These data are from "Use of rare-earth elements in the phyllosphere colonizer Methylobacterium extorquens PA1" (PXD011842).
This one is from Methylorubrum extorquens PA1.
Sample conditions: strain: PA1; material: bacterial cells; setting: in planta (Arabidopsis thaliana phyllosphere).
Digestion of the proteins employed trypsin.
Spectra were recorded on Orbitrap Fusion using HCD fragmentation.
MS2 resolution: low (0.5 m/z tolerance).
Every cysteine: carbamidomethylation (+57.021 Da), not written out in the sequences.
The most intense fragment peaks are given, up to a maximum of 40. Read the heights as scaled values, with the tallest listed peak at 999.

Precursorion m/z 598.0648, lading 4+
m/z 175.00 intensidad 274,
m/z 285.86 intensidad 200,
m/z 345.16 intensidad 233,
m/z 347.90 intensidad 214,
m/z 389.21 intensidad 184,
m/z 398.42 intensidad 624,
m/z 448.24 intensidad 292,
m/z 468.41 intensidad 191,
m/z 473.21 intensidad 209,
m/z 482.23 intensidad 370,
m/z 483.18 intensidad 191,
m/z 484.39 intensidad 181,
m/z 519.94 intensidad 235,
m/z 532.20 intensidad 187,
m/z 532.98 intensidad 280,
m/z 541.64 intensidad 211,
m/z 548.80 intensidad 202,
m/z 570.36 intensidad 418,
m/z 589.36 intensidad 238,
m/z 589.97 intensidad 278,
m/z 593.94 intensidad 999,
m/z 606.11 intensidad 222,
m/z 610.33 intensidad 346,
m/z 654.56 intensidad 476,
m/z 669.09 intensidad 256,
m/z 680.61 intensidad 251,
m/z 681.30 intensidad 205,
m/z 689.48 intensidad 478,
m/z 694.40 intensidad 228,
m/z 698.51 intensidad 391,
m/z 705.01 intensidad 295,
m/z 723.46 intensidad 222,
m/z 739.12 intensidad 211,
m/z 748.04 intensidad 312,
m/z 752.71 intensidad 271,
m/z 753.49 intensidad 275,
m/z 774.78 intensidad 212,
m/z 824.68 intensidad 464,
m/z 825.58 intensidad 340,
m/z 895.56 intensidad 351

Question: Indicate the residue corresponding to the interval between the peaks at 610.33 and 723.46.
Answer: The spacing comes out at 113.13. That corresponds to leucine or isoleucine (L/I), residue mass 113.08.

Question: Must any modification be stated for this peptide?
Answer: None to report.

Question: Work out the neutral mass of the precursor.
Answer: 2388.230 Da, which is the difference m/z − 1.00728 multiplied by 4.

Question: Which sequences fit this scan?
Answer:
- LRGETHTWTPDTVATLQHAVR, 99%

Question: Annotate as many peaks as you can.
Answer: 175.00 = y1, 345.16 = y3, 347.90 = b6^2, 398.42 = b7^2, 448.24 = y8^2, 482.23 = y4, 548.80 = y10^2, 606.11 = y11^2, 610.33 = y5, 654.56 = y12^2, 689.48 = b12-H2O^2, 694.40 = b6, 698.51 = b12^2, 705.01 = y13^2, 723.46 = y6, 739.12 = b13-H2O^2 or b20^3, 748.04 = b13^2, 824.68 = y7, 895.56 = y8

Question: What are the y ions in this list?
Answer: y1, y3, y4, y5, y6, y7, y8, y10, y11, y12 and y13.